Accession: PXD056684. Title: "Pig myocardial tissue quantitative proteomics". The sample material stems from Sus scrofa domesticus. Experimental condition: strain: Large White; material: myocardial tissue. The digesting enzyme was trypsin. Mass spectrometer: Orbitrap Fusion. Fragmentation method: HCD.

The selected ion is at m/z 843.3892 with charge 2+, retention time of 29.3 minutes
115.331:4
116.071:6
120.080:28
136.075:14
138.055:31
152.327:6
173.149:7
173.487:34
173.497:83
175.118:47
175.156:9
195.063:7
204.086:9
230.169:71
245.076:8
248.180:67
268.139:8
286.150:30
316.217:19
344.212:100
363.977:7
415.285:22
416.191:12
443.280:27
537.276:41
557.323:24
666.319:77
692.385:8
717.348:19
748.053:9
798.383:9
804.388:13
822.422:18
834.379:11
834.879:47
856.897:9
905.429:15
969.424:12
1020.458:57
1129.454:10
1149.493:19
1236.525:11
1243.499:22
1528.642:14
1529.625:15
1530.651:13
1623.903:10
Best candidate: [TMT6plex]-NVNC[Carbamidomethyl]STDESFQR
Confidence: 0.99
Molecular formula: C65[13C]4H109N20[15N]O26S; Calculated monoisotopic mass: 1684.7678 Da; Share of listed intensity explained: 64%; Backbone bonds with an ion: 10 of 11; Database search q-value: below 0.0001
Assignments:
115.331:4 unassigned
116.071:6 unassigned
120.080:28 Imm-F
136.075:14 unassigned
138.055:31 unassigned
152.327:6 unassigned
173.149:7 unassigned
173.487:34 unassigned
173.497:83 unassigned
175.118:47 y1
175.156:9 unassigned
195.063:7 unassigned
204.086:9 unassigned
230.169:71 tag ion
245.076:8 internal DE
248.180:67 unassigned
268.139:8 unassigned
286.150:30 y2-NH3
316.217:19 a1
344.212:100 b1
363.977:7 unassigned
415.285:22 a2
416.191:12 unassigned
443.280:27 b2
537.276:41 y4
557.323:24 b3
666.319:77 y5
692.385:8 unassigned
717.348:19 b4
748.053:9 unassigned
798.383:9 unassigned
804.388:13 b5
822.422:18 unassigned
834.379:11 precursor-H2O^2
834.879:47 precursor-NH3^2
856.897:9 unassigned
905.429:15 b6
969.424:12 y8
1020.458:57 b7
1129.454:10 y9
1149.493:19 b8
1236.525:11 b9
1243.499:22 y10
1528.642:14 unassigned
1529.625:15 unassigned
1530.651:13 unassigned
1623.903:10 unassigned